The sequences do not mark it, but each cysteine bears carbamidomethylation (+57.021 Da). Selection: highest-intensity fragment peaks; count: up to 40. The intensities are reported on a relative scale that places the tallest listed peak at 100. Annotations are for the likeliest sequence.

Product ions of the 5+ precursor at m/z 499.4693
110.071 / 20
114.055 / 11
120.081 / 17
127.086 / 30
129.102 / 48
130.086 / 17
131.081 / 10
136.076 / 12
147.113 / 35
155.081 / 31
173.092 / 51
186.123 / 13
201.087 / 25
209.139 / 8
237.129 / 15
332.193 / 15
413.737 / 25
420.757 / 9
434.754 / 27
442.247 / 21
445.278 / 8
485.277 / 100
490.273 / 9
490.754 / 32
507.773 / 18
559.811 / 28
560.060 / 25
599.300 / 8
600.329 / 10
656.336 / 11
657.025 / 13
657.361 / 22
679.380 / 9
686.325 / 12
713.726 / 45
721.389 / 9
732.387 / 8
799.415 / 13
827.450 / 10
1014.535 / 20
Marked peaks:
147.113 → y1 +K
332.193 → y3 +NA
679.380 → y6 +FTV
1014.535 → y9 +PTH
507.773 → y9++
600.329 → y11++ +GK
721.389 → y13++ +EL
657.025 → y18+++
713.726 → y20+++ +GL
201.087 → b2 +AE
129.102 → y1-H2O
130.086 → y1-NH3
799.415 → y7-NH3
173.092 → a2
110.071 → imm(H)
120.081 → imm(F)
657.361 → y18+++ M+1
Best match: AEGPGLNRTGVELGKPTHFTVNAK
Confidence: high
Not ruled out: n/a
Mods: none; Formula: C109H177N33O34; Mass error: -1.4 ppm; Explained intensity: 46%; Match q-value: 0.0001; Organism: Mus musculus

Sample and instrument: Species in the dataset: Homo sapiens and Mus musculus. Sample details: strain: C57BL/6; material: cerebellum; genotype: wild type; extract: whole tissue lysate (8 M urea); method: Orbitrap Exploris 480. Digestion: trypsin. Note that fragmentation was by HCD.